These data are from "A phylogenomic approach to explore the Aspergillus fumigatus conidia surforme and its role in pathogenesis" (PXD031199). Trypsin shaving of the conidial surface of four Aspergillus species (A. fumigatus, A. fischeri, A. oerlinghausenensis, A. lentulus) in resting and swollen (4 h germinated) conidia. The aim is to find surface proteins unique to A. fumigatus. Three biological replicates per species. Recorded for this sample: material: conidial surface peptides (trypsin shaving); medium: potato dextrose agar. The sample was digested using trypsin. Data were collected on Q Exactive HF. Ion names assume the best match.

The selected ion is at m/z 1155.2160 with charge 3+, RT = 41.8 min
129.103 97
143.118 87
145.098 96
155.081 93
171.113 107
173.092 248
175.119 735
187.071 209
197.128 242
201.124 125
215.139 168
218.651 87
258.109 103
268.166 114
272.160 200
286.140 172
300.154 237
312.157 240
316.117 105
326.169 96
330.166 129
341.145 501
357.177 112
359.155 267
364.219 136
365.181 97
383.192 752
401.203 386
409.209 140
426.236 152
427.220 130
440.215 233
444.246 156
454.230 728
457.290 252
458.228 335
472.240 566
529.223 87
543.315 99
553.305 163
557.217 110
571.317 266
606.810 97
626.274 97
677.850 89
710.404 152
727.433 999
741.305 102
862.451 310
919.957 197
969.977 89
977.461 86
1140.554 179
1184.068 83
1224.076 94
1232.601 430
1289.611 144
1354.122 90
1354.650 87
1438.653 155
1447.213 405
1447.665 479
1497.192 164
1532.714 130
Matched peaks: 175.12 y1, 457.29 y4, 727.43 y6, 364.22 y6++, 606.81 y12++, 677.85 y14++, 862.45 y17++, 919.96 y18++, 1140.55 y22++, 1184.07 y23++, 1232.60 y24++, 1289.61 y25++, 1354.12 y26++, 187.07 b2, 300.15 b3, 401.20 b4, 472.24 b5, 571.32 b6, 1532.71 b31++, 710.40 y6-NH3, 1224.08 y24-NH3++, 1438.65 y28-NH3++, 383.19 b4-H2O, 454.23 b5-H2O, 553.31 b6-H2O, 272.16 a3, 444.25 a5, 543.32 a6, 143.12 internal AV-CO, 145.10 internal TA-CO, 155.08 internal GP, 171.11 internal AV, 173.09 internal TA, 197.13 internal IT-H2O, 215.14 internal IT, 258.11 internal AAD, 286.14 internal VGE, 312.16 internal DIT-H2O, 330.17 internal DIT, 341.15 internal ENP, 357.18 internal DLQ, 557.22 internal PTQDD, 626.27 internal PSPTQD
Candidates:
1. ADITAVGEENPSPTQDDLQQAAGNGAADNRGPKR (very strong, 99%)
PTMs: none | Elemental formula: C140H227N47O56 | Share of listed intensity explained: 75% | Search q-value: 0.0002 | Neutral mass: 3462.626 Da